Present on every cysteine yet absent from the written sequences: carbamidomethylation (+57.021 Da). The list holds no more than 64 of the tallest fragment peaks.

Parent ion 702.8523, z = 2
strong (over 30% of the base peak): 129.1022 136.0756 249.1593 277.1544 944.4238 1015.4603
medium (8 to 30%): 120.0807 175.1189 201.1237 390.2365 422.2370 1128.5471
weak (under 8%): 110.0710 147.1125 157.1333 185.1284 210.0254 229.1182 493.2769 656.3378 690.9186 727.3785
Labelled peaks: y1 147.1125; y3 422.2370; y4 493.2769; y5 656.3378; y6 727.3785; y8 944.4238; y9 1015.4603; y10 1128.5471; b2 277.1544; b3 390.2365; y1-H2O 129.1022; a2 249.1593; internal-LA-CO 157.1333; internal-LA 185.1284; F immonium 120.0807; Y immonium 136.0756
Call: LYLAGCAYAFQK
Confidence: 0.99
Modifications: only the fixed ones
Theoretical neutral mass: 1403.6908 Da
Backbone bonds with an ion: 8 of 11
Taxon: Pseudomonas putida
Precursor neutral mass: 1403.690 Da

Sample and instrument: The biological source of the sample is Pseudomonas putida KT2440. Experimental condition: strain: PaW85 (KT2440 isogenic); material: whole cells; genotype: rluA deletion; medium: M9 glucose + casamino acids; time: mid-log phase. For digestion, trypsin was used. Mass spectrometer: LTQ Orbitrap XL.